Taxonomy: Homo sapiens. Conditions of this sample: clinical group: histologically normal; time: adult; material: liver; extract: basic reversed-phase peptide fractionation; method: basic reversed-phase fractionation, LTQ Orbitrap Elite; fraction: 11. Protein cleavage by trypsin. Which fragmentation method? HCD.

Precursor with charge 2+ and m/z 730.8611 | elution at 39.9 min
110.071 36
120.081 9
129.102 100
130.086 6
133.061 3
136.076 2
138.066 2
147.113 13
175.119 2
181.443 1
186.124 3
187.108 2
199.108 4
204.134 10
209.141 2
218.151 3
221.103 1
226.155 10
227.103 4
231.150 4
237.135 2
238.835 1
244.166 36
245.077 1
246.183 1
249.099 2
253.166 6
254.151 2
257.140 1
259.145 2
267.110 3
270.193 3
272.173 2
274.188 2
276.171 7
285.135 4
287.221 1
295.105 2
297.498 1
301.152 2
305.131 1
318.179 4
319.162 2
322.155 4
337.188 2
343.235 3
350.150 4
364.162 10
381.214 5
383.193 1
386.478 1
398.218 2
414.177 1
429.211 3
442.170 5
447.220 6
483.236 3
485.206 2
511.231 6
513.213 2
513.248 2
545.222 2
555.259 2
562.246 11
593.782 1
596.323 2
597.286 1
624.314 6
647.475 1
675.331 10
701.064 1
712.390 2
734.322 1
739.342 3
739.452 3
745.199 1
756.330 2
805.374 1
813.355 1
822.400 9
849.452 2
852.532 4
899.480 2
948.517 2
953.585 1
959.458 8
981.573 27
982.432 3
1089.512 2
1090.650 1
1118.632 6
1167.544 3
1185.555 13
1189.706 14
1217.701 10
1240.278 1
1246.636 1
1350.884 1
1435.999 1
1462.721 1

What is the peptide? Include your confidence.
FKPEHFLN(+0.98)ENGK 95%

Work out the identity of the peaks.
110.071 [Imm-H]; 120.081 [Imm-F]; 129.102 [y1-H2O]; 130.086 [y1-NH3]; 147.113 [y1]; 186.124 [y2-H2O]; 187.108 [y2-NH3]; 204.134 [y2]; 259.145 [b2-NH3]; 276.171 [b2]; 301.152 [y3-NH3]; 318.179 [y3]; 364.162 [int. PEH]; 398.218 [int. HFL]; 414.177 [int. EHF]; 429.211 [y4-H2O]; 447.220 [y4]; 511.231 [int. PEHF]; 513.248 [int. HFLN(+0.98)]; 545.222 [y5-NH3]; 562.246 [y5]; 624.314 [int. PEHFL]; 675.331 [y6]; 739.342 [int. PEHFLN(+0.98)]; 805.374 [y7-NH3]; 822.400 [y7]; 899.480 [b7]; 959.458 [y8]; 1167.544 [y10-H2O]; 1185.555 [y10]

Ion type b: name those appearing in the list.
b2 and b7.

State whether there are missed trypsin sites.
No, none.

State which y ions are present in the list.
y1, y2, y3, y4, y5, y6, y7, y8 and y10.